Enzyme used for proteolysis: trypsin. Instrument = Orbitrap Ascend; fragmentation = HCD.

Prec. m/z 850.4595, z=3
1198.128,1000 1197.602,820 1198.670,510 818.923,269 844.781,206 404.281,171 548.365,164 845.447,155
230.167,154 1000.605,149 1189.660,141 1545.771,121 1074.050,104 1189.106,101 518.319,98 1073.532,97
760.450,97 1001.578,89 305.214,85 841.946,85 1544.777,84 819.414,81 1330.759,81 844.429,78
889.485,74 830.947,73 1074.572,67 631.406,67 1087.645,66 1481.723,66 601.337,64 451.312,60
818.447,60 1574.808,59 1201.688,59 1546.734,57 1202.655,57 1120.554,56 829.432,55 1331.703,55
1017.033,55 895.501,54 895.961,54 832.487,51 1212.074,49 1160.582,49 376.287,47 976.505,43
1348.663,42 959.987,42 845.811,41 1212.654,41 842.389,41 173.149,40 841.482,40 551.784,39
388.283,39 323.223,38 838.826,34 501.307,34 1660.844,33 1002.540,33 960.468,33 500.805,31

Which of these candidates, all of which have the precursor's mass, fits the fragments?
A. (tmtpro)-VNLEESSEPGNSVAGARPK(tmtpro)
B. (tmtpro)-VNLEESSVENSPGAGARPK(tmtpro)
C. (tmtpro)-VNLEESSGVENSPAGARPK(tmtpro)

Best fit: C
Matched b and y ions per candidate: 9 for A, 9 for B and 14 for C.

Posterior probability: 99%
Peak identities: 305.214 -> whole tag, 376.287 -> a1, 404.281 -> b1, 451.312 -> y1, 500.805 -> y7²⁺, 501.307 -> b2-NH3, 518.319 -> b2, 548.365 -> y2, 601.337 -> y9²⁺, 631.406 -> b3, 760.450 -> b4, 830.947 -> y14²⁺, 844.781 -> precursor-NH3³⁺, 889.485 -> b5, 959.987 -> y16²⁺, 976.505 -> b6, 1000.605 -> y7, 1073.532 -> y18²⁺, 1087.645 -> y8, 1120.554 -> b8, 1201.688 -> y9, 1330.759 -> y10, 1348.663 -> b10